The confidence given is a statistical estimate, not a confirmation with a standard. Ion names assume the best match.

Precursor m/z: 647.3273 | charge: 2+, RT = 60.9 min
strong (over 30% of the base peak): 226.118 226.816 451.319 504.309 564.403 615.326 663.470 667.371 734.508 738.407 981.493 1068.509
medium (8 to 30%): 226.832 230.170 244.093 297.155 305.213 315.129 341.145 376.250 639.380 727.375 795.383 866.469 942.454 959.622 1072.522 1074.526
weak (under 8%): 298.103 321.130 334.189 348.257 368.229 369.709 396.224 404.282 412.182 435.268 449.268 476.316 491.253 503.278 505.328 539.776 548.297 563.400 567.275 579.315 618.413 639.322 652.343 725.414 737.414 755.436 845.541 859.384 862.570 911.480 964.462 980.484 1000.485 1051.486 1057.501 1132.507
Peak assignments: intact tag = 305.213, y3 = 435.268, b2-CH4SO = 503.278, b2 = 567.275, parent-CH4SO++ = 615.326, y5 = 727.375, b4-CH4SO = 795.383, b4 = 859.384, b5-CH4SO = 942.454
Proposed peptide: [TMTpro]-M[Oxidation]DYEFLR (0.80); other (0.20)
Neutral mass: 1292.640 Da
Probably co-isolated: [TMTpro]-AQYAQDPQAVLK[TMTpro], charge 3, m/z 647.37; its peaks: y1 = 451.319, b2 = 504.309, y2 = 564.403, y3 = 663.470, b3 = 667.371, y4 = 734.508, b4 = 738.407, y5 = 862.570, b5 = 866.469, y6 = 959.622, b6 = 981.493

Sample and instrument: The protein sample was treated with trypsin for digestion. Data were collected on Orbitrap Fusion Lumos.